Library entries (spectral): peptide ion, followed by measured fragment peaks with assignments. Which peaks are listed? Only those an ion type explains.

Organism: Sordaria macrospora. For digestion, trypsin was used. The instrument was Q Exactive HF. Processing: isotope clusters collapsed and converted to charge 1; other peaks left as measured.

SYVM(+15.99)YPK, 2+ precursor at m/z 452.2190
70.066: 47 = immonium P
72.082: 144 = immonium V
84.082: 32 = immonium K-NH3
129.103: 60 = y1-H2O
130.086: 25 = y1-NH3
136.076: 228 = immonium Y
147.113: 59 = y1
223.108: 1000 = a2
226.156: 47 = y2-H2O
244.166: 275 = y2
247.111: 95 = internal-VM(+15.99)
251.103: 141 = b2
407.230: 129 = y3
408.702: 14 = y6(2+)
410.174: 53 = internal-YVM(+15.99)
490.267: 31 = y4-CH4SO
554.264: 133 = y4
589.335: 180 = y5-CH4SO
653.334: 292 = y5
Confidence in the match: high